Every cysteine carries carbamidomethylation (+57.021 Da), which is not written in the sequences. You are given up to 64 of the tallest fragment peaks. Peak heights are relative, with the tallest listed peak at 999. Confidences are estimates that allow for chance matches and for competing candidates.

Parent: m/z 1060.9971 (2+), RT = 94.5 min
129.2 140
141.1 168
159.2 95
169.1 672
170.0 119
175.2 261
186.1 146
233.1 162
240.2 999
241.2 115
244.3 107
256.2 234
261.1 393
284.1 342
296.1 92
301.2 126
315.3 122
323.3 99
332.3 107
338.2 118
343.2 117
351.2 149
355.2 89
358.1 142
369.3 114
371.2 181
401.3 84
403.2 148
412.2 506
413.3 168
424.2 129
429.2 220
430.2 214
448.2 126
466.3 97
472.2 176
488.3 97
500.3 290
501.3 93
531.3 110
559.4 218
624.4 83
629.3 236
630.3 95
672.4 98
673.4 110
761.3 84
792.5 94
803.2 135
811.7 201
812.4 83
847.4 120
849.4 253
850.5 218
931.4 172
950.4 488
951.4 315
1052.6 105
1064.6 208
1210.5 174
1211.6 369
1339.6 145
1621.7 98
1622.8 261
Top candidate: MEPAAPWQFITGYYQYR (prob. 65%) or MEPAAPWQFLTGYYQYR (prob. 35%)
Neutral mass: 2119.980 Da
Ions assigned for the leading candidate: 159.2 = immonium W; 175.2 = y1; 233.1 = a2; 261.1 = b2; 338.2 = y2; 358.1 = b3; 429.2 = b4; 448.2 = y3-H2O; 466.3 = y3; 472.2 = a5; 500.3 = b5; 501.3 = b5+i; 629.3 = y4; 630.3 = y4+i; 849.4 = y6; 931.4 = y15²⁺; 950.4 = y7; 951.4 = y7+i; 1210.5 = y9; 1621.7 = y12

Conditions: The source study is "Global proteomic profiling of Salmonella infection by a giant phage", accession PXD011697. Sample conditions: organism: Salmonella enterica serovar Typhimurium; material: cells; medium: M9CA medium with glucose. Digestion of the proteins employed trypsin. The experiment used Orbitrap Fusion Lumos as its mass spectrometer. The fragment scans are low resolution (about ±0.5 m/z).